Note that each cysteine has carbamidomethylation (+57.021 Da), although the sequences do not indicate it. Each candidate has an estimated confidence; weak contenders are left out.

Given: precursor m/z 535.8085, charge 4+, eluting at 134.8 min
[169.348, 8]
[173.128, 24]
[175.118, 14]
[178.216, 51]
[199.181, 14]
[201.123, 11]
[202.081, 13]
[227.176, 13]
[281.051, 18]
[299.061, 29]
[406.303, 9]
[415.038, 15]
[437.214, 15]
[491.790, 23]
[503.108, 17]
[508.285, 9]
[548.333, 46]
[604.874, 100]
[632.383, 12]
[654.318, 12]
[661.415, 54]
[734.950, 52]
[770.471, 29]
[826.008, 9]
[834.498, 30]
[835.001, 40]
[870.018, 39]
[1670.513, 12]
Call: NSSLAGAAFLLLCLLHKRR
Confidence in the match: high, 99%
Not ruled out: nothing close
Monoisotopic mass: 2139.2099 Da; Precursor mass error: -2.3 ppm; Explained intensity: 72%; Backbone bonds with an ion: 10 of 18; Protein: ATP-binding cassette sub-family D member 3 (ABCD3, P28288); Taxon: Homo sapiens; Observed mass: 2139.205 Da
Fragment matches: 173.13 is int(SL-CO), 175.12 is y1, 199.18 is int(LL-CO), 201.12 is int(SL), 202.08 is b2, 227.18 is int(LL), 491.79 is y7²⁺, 548.33 is y8²⁺, 604.87 is y9²⁺, 654.32 is b8-H2O, 661.42 is y10²⁺, 734.95 is y11²⁺, 770.47 is y12²⁺, 834.50 is y14²⁺, 835.00 is y14²⁺+i, 870.02 is y15²⁺

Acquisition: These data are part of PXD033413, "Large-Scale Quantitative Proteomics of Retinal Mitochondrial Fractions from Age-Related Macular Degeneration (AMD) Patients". The biological material was derived from Homo sapiens. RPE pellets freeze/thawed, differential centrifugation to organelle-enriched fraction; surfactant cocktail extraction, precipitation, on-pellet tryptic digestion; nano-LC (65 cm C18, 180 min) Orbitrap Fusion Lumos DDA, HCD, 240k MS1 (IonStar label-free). The protease here was trypsin. These spectra were measured on Orbitrap Fusion Lumos.